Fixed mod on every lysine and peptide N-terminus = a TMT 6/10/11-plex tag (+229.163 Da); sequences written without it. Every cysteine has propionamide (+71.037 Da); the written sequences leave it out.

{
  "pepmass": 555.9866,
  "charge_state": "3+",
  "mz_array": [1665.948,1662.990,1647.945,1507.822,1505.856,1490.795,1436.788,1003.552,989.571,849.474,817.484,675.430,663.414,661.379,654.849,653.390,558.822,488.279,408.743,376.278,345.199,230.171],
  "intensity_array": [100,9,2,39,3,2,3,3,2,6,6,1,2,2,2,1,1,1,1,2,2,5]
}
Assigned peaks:
precursor+	1665.95
b3+	817.48
y5+	849.47
tag ion	230.17
b5+	1003.55
y7++	661.38
y3+	663.41
y1+	376.28
b1+	345.20
b6++	558.82
Potential peptides:
  DKDGELCK (very likely)
Elemental formula: C63[13C]12H127N14[15N]3O22S
Precursor mass error: +0.2 ppm
Cleavages seen: 5 of 7

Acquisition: The sample was sourced from Mus musculus. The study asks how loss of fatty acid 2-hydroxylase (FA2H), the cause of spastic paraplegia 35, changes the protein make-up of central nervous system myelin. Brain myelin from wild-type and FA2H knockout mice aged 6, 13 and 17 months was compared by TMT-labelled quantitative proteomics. Sample conditions: material: brain myelin; mixed conditions: wild type and FA2H knockout at 6, 13 and 17 months. The proteins were cleaved with trypsin. Data acquired on LTQ Orbitrap Velos. Fragment peaks have been charge-reduced to 1+ wherever their charge could be determined.